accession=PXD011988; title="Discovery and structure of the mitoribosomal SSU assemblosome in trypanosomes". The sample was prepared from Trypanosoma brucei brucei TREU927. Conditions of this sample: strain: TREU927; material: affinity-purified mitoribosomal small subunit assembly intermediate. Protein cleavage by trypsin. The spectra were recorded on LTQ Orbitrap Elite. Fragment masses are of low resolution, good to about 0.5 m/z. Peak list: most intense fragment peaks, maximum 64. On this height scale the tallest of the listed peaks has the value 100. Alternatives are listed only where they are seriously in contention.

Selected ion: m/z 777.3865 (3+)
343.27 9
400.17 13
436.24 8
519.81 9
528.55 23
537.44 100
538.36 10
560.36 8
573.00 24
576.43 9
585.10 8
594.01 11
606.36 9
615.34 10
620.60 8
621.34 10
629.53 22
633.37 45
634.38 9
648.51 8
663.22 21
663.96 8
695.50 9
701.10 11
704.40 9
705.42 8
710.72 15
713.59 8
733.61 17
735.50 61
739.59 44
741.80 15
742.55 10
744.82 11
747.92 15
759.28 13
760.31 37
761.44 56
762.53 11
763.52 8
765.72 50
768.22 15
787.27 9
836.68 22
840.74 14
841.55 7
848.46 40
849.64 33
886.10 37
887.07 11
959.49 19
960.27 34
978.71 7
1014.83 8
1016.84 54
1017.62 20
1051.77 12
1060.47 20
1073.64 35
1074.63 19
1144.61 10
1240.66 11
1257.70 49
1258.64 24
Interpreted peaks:
576.43,y5
633.37,y6 +G
761.44,y7 +Q
848.46,y8 +S
1073.64,y10 +PQ
537.44,y10^2
594.01,y11^2 +L
787.27,y14^2 +RDD
836.68,y15^2 +V
886.10,y16^2 +V
1016.84,y18^2 +NF
739.59,y20^3 +PS
560.36,b5
1144.61,b10
573.00,b10^2
1257.70,b11 +L
629.53,b11^2
741.80,b13^2 +PQ
1014.83,b19^2
615.34,y6-H2O
1240.66,b11-NH3
620.60,b11-H2O^2
959.49,y17^2 or y9-NH3
634.38,y6+i
762.53,y7+i
1074.63,y10+i
1258.64,b11+i
Leading candidate: NPSNFVVRDDLPQSQGSSVQR, probability 0.99
Elemental formula: C97H156N32O35
Error: -1.5 ppm
Explained intensity: 55%
Bonds covered: 12 of 20
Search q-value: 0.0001
Species: Trypanosoma brucei
Neutral mass: 2329.138 Da
Order taken from the database: P2-S3, N4-F5, R8-D10, P12-Q13, S17-V19, Q20-R21